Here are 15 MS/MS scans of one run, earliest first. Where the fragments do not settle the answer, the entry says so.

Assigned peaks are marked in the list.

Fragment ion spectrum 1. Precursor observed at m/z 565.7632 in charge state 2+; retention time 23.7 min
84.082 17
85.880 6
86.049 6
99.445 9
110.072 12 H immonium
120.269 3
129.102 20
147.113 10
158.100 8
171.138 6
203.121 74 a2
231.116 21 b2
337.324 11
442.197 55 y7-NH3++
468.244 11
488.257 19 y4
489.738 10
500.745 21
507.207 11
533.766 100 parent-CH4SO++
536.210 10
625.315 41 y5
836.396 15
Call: MVQM[Oxidation]HANQR
Confidence: fairly confident
Theoretical neutral mass: 1129.5121 Da | Residues whose order the peaks leave open: M1-V2, Q3-M4, A6-R9

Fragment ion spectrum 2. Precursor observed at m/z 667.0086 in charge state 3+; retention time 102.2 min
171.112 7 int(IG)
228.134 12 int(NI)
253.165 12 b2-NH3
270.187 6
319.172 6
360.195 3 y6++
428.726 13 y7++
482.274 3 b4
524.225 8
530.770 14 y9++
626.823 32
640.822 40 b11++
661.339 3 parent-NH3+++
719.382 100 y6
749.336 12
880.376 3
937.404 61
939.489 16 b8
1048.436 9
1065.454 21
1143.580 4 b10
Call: IRPDKDVDGFHPYNIGR
Confidence: fairly confident
Theoretical neutral mass: 1998.0072 Da | Residues whose order the peaks leave open: I1-D4, K5-D8, G9-F10, P12-R17

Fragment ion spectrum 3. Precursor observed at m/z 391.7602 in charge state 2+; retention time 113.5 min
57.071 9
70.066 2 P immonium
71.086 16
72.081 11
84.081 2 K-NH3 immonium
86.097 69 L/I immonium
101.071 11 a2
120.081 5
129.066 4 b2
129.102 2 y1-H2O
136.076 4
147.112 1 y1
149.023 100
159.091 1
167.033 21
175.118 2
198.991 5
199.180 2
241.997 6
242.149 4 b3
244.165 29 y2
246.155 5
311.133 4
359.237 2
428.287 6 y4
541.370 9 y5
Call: GAILAIPK
Confidence: leaning
Alternative assignments: GALLAIPK (doubtful)
I/L variants: identical fragment masses.

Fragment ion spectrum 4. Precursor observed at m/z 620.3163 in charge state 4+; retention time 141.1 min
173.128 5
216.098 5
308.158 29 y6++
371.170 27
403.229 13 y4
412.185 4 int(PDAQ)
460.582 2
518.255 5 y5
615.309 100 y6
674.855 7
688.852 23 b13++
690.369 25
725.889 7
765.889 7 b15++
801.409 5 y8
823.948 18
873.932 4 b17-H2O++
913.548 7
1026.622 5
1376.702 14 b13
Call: KKGFVQC[Carbamidomethyl]GVSDGLPGFSVPDAQGK
Confidence: fairly confident
Theoretical neutral mass: 2477.2373 Da | Residues whose order the peaks leave open: K1-L13, P14-G15, S17-V18, A21-K24

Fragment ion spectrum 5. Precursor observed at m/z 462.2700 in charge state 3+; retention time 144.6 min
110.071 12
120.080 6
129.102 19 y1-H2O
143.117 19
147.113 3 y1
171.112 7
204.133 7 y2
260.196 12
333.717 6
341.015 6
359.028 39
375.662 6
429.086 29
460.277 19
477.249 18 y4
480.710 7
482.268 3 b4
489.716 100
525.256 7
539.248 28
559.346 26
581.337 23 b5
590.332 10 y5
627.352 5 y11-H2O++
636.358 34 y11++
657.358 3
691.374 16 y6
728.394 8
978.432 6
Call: IPRDVLTIC[Carbamidomethyl]LGK
Confidence: confident
Theoretical neutral mass: 1383.7908 Da | Residues whose order the peaks leave open: P2-D4, C9-L10

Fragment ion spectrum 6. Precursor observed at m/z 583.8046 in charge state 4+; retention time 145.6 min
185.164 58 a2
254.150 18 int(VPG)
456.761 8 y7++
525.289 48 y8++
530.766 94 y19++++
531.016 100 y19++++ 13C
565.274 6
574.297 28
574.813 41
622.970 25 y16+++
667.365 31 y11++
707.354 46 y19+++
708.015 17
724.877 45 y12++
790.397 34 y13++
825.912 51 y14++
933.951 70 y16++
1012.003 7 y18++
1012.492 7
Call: LVPGVSEAMDNAVHHAYIRPR
Confidence: fairly confident
Theoretical neutral mass: 2331.1906 Da | Residues whose order the peaks leave open: L1-V2, G4-V5, S6-E7, N11-V13, H15-R21

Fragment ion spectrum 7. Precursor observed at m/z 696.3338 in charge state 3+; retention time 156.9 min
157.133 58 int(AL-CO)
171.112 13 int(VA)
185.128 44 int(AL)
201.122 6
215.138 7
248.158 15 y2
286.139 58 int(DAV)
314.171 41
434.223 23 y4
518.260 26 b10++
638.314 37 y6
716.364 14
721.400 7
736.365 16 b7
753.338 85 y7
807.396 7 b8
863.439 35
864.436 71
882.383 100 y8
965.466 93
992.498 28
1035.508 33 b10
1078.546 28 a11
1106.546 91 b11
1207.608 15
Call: VGDEVHVALDAVEDGFGETK
Confidence: fairly confident
Theoretical neutral mass: 2085.9855 Da | Residues whose order the peaks leave open: V1-V7, L9-D10, G15-F16, G17-E18, T19-K20

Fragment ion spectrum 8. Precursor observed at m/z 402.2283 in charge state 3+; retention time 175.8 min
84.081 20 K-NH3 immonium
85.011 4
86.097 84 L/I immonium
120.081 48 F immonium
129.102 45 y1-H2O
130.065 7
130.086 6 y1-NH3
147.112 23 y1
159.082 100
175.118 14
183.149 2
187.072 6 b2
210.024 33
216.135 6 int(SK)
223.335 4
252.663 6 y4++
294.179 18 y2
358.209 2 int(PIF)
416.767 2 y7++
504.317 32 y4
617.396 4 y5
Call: DAWSKLPIFK
Confidence: confident
Theoretical neutral mass: 1203.6652 Da | Residues whose order the peaks leave open: D1-A2, S4-K5, P7-I8

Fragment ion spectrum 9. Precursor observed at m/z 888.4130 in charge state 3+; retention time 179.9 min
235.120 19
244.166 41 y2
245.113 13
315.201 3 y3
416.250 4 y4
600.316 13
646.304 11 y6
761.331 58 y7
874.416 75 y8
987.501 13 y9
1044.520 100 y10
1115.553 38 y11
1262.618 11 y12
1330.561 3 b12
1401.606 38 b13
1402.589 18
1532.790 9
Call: AKVALEDEDDDEAFAGLLDDDTAPK
Confidence: fairly confident
Theoretical neutral mass: 2662.2134 Da | Residues whose order the peaks leave open: A1-E12, P24-K25

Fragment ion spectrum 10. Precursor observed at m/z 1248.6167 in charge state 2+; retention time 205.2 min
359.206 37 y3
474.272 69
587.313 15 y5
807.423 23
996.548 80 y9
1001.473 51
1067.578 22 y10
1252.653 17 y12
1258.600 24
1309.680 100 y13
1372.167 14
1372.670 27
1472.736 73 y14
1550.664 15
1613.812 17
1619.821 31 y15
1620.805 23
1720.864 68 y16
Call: GLTFEEVTFYGGQAPQALEVSPR
Confidence: fairly confident
Theoretical neutral mass: 2495.2333 Da | Residues whose order the peaks leave open: G1-V7, G12-Q13, P15-L18, E19-V20, S21-R23

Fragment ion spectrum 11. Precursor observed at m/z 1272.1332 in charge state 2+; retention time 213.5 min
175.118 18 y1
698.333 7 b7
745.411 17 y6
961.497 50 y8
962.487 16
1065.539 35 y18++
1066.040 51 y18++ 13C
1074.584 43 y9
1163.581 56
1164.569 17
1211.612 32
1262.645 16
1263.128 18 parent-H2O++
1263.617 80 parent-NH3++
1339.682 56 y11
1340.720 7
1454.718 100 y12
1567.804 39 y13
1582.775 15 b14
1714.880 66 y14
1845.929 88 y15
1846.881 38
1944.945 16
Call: AINDGQVMFIDQHLSETVEQLR
Confidence: fairly confident
Theoretical neutral mass: 2542.2486 Da | Residues whose order the peaks leave open: A1-D4, G5-V7, Q12-H13, S15-E16, T17-L21

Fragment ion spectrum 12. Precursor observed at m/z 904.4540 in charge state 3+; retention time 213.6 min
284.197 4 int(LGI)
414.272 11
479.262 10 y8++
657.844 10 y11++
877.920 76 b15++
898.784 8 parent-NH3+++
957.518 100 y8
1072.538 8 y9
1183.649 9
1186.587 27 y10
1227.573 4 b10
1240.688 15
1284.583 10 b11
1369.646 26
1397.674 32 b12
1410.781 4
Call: [Gln->pyro-Glu]-QTC[Carbamidomethyl]DEVLRELGIKNDPQLELAMR
Confidence: fairly confident
Theoretical neutral mass: 2710.3418 Da | Residues whose order the peaks leave open: Q1-L10, P16-R23

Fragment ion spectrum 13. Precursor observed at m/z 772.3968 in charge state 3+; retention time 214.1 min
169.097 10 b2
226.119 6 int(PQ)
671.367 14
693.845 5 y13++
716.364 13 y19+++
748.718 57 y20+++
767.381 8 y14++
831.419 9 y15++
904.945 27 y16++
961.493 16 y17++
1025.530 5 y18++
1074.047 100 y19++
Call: APPQLFQFGLAAEDEAREVAR
Confidence: fairly confident
Theoretical neutral mass: 2314.1706 Da | Residues whose order the peaks leave open: G9-R21

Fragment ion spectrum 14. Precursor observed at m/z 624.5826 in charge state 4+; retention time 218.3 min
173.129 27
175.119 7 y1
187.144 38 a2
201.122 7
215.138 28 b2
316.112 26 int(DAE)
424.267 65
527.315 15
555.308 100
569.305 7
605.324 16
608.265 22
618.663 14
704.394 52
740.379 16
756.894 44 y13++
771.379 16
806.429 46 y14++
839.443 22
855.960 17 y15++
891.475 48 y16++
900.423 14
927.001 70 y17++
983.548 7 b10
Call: LTDAEIAAVVGHEIAHALREHSR
Confidence: fairly confident
Theoretical neutral mass: 2494.3041 Da | Residues whose order the peaks leave open: L1-T2, D3-I6, G11-S22

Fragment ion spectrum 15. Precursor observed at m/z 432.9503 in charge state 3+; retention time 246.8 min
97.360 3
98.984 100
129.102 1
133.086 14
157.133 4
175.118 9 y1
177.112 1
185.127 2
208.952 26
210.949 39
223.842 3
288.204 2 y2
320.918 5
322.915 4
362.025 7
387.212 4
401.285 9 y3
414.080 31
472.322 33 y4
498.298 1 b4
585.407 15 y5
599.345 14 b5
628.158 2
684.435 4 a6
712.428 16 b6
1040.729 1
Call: LRLDTLLALLR
Confidence: tentative
Alternative assignments: LRIDTLLALLR (tentative)
I/L variants: identical fragment masses.

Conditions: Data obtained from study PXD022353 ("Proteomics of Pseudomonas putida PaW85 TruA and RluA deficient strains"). Taxonomy: Pseudomonas putida KT2440. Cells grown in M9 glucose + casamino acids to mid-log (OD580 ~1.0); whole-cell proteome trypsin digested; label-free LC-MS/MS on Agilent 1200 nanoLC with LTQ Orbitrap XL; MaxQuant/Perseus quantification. The sample: strain: PaW85 (KT2440 isogenic); material: whole cells; genotype: truA deletion; medium: M9 glucose + casamino acids; time: mid-log phase. Protein digestion was performed with trypsin. Acquisition was done on LTQ Orbitrap XL.